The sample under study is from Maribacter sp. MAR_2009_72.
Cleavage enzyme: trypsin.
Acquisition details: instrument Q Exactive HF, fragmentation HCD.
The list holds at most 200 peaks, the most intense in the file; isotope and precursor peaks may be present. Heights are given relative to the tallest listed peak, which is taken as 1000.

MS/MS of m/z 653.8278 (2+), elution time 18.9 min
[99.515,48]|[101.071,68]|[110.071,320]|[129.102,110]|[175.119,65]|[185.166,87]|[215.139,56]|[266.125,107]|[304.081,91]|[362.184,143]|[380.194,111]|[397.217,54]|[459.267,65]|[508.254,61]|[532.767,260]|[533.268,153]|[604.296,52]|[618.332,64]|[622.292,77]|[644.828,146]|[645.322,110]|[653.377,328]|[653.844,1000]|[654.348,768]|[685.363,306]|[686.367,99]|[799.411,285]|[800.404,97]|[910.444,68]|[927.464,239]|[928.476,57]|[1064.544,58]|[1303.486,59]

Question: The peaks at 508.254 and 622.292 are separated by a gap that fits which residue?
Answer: Delta = 114.038; match: asparagine (N) (residue mass 114.043).

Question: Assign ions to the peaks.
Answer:
- 175.12: y1 +R
- 459.27: y4 +LGN
- 685.36: y6 +PE
- 799.41: y7 +N
- 927.46: y8 +Q
- 532.77: y9++ +H
- 380.19: b3 +EIH
- 508.25: b4 +Q
- 622.29: b5 +N
- 910.44: y8-NH3
- 362.18: b3-H2O
- 215.14: a2
- 644.83: precursor-H2O++
- 645.32: precursor-NH3++
- 266.13: internal HQ
- 101.07: Q immonium
- 110.07: H immonium
- 533.27: y9++ 13C
- 686.37: y6 13C

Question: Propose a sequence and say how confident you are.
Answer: EIHQNPELGNR, probability 0.99

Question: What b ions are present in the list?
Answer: b3, b4 and b5.